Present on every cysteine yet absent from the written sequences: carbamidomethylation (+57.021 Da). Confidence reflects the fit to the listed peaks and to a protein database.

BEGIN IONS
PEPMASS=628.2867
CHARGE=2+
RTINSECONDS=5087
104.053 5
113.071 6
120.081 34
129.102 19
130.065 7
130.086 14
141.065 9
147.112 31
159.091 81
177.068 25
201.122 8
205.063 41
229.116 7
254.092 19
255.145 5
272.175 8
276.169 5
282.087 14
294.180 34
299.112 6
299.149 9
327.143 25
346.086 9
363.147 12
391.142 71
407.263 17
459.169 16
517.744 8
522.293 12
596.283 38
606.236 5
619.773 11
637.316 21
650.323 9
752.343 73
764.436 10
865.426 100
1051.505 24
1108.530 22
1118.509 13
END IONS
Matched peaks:
| m/z | ion |
|---|---|
| 147.11 | y1 +K |
| 294.18 | y2 +F |
| 407.26 | y3 +L |
| 522.29 | y4 +D |
| 637.32 | y5 +D |
| 752.34 | y6 +D |
| 865.43 | y7 +I |
| 1051.51 | y8 +W |
| 1108.53 | y9 +G |
| 205.06 | b2 +M(ox)G |
| 391.14 | b3 +W |
| 129.10 | y1-H2O |
| 130.09 | y1-NH3 |
| 276.17 | y2-H2O |
| 517.74 | y8-NH3^2+ |
| 141.07 | b2-CH4SO |
| 327.14 | b3-CH4SO |
| 177.07 | a2 |
| 363.15 | a3 |
| 596.28 | precursor-CH4SO^2+ |
| 619.77 | precursor-NH3^2+ |
| 201.12 | internal-ID-CO |
| 229.12 | internal-ID |
| 346.09 | internal-DDD |
| 459.17 | internal-IDDD |
| 104.05 | imm. M |
| 120.08 | imm. F |
| 159.09 | imm. W |
Call: M(ox)GWIDDDLFK - very strong
Mods: oxidation on M1
Molecular formula: C57H82N12O18S
Calculated monoisotopic mass: 1254.5591 Da
Precursor mass error: -0.2 ppm
Backbone bonds with an ion: 9 of 9
Stretches of unproven order: none

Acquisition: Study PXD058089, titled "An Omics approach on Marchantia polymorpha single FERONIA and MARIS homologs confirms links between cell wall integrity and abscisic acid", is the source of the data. Material from Marchantia polymorpha was analysed. Conditions of this sample: run type: fraction series; material: thallus with rhizoids; pooled conditions: Tak-1, Tak-2, Mpfer-1, Mpmri-1; extract: strong cation exchange fractionation; fraction: SCX fraction 6. Cleavage enzyme: trypsin. Which instrument and fragmentation? Q Exactive Plus and HCD.